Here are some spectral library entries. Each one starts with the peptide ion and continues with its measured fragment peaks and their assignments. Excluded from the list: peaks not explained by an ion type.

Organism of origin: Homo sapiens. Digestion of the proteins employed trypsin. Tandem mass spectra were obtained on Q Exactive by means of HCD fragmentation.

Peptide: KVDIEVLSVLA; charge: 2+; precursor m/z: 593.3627
- 159.113 | 62 [internal SV-CO]
- 183.113 | 134 [internal LS-H2O]
- 185.165 | 113 [internal VL-CO]
- 187.108 | 73 [internal SV]
- 201.123 | 66 [internal LS]
- 203.139 | 999 [y2]
- 213.161 | 114 [internal VL]
- 229.118 | 38 [internal DI]
- 282.180 | 143 [internal VLS-H2O]
- 300.191 | 88 [internal VLS]
- 342.204 | 36 [internal IEV]
- 342.700 | 42 [b6++]
- 343.198 | 69 [b3]
- 358.162 | 70 [internal DIE]
- 399.244 | 76 [b7++]
- 428.287 | 41 [a4]
- 433.753 | 467 [b8-H2O++]
- 442.759 | 164 [b8++]
- 456.284 | 83 [b4]
- 457.229 | 168 [internal VDIE]
- 483.287 | 42 [b9-H2O++]
- 585.326 | 253 [b5]
- 656.398 | 57 [a6]
- 666.381 | 66 [b6-H2O]
- 684.394 | 599 [b6]
- 769.482 | 51 [a7]
- 779.461 | 45 [b7-H2O]
- 797.477 | 304 [b7]
- 856.512 | 54 [a8]
- 866.499 | 976 [b8-H2O]
- 884.508 | 665 [b8]
- 955.589 | 91 [a9]
- 965.568 | 441 [b9-H2O]
- 983.578 | 605 [b9]
Estimated probability: 99%

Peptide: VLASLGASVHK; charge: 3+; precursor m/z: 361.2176
- 110.072 | 151 [imm. H]
- 129.103 | 191 [y1-H2O]
- 130.086 | 103 [y1-NH3]
- 131.081 | 112 [internal AS-CO]
- 143.118 | 498 [internal LG-CO]
- 147.113 | 209 [y1]
- 157.134 | 214 [internal LA-CO]
- 159.077 | 176 [internal AS]
- 171.112 | 41 [internal LG]
- 173.129 | 329 [internal SL-CO]
- 185.129 | 191 [internal LA]
- 185.165 | 776 [a2]
- 201.123 | 113 [internal SL]
- 213.160 | 217 [b2]
- 237.133 | 40 [internal VH]
- 254.150 | 161 [internal LAS-H2O]
- 266.162 | 170 [y2-H2O]
- 272.161 | 102 [internal LAS]
- 284.171 | 350 [y2]
- 299.669 | 53 [y6++]
- 356.211 | 201 [y7++]
- 383.238 | 47 [y3]
- 399.726 | 135 [y8++]
- 426.241 | 38 [y9-H2O++]
- 435.244 | 112 [y9++]
- 541.310 | 155 [y5]
- 580.318 | 96 [y6-H2O]
- 598.330 | 999 [y6]
- 693.401 | 37 [y7-H2O]
- 711.414 | 250 [y7]
- 798.448 | 273 [y8]
- 869.487 | 85 [y9]
Estimated probability: 99%

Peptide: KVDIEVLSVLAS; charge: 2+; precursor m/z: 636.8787
- 157.134 | 120 [internal LA-CO]
- 159.077 | 308 [y2-H2O]
- 159.113 | 247 [internal SV-CO]
- 173.128 | 54 [internal LS-CO]
- 177.087 | 483 [y2]
- 183.113 | 89 [internal LS-H2O]
- 185.129 | 334 [internal LA]
- 185.165 | 51 [internal VL-CO]
- 187.108 | 220 [internal SV]
- 201.124 | 96 [internal LS]
- 213.160 | 92 [internal VL]
- 229.119 | 61 [internal DI]
- 243.134 | 64 [internal IE]
- 272.160 | 207 [y3-H2O]
- 282.181 | 151 [internal VLS-H2O]
- 290.172 | 80 [y3]
- 300.193 | 103 [internal VLS]
- 343.198 | 68 [b3]
- 358.162 | 56 [internal DIE]
- 371.228 | 61 [y4-H2O]
- 399.241 | 76 [b7++]
- 433.753 | 784 [b8-H2O++]
- 442.759 | 207 [b8++]
- 457.232 | 120 [internal VDIE]
- 483.292 | 194 [b9-H2O++]
- 585.327 | 122 [b5]
- 656.394 | 66 [a6]
- 684.394 | 387 [b6]
- 797.477 | 298 [b7]
- 866.499 | 961 [b8-H2O]
- 884.508 | 620 [b8]
- 955.590 | 89 [a9]
- 965.569 | 541 [b9-H2O]
- 983.577 | 999 [b9]
- 1096.662 | 194 [b10]
Estimated probability: 99%